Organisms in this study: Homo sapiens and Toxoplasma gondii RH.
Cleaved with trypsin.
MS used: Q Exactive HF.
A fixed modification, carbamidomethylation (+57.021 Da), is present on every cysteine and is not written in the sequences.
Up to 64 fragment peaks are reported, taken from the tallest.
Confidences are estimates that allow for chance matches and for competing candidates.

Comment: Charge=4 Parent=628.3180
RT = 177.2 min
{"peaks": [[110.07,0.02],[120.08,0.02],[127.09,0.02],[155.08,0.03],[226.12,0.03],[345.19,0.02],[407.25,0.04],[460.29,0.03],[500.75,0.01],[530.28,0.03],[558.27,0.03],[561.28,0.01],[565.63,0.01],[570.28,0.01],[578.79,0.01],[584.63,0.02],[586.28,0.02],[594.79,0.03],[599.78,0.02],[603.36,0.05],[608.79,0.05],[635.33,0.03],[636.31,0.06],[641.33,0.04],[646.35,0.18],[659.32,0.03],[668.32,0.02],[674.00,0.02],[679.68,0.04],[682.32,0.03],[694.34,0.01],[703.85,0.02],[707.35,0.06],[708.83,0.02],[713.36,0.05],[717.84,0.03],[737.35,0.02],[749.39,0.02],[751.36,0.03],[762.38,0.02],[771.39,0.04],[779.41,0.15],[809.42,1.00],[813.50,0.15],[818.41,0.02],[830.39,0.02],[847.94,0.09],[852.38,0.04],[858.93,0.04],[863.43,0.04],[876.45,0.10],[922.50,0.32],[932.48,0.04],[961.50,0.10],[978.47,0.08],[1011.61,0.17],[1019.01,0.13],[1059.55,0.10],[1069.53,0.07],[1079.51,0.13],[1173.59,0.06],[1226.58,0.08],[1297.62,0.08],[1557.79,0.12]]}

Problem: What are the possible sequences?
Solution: GPAFTN[+0.9840]GLGHGVDLNHIYGETLAR [0.99]

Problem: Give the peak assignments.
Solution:
m/z 110.07: imm H
m/z 120.08: imm F
m/z 127.09: a2
m/z 155.08: b2
m/z 226.12: b3
m/z 460.29: y4
m/z 530.28: y9++
m/z 565.63: y15+++
m/z 578.79: y10-NH3++
m/z 584.63: y16+++
m/z 635.33: y11-NH3++
m/z 641.33: y18+++
m/z 646.35: y6
m/z 679.68: y19+++
m/z 713.36: y20+++
m/z 717.84: b15-NH3++
m/z 762.38: y21+++
m/z 779.41: y14++
m/z 809.42: y7
m/z 818.41: y23+++
m/z 847.94: y15++
m/z 876.45: y16++
m/z 922.50: y8
m/z 961.50: y18++
m/z 1019.01: y19++
m/z 1173.59: y10
m/z 1557.79: y14

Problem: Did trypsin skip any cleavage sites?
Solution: None.

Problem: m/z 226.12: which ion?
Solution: Identity of m/z 226.12: b3 - the first 3 residues (GPA), charge 1+.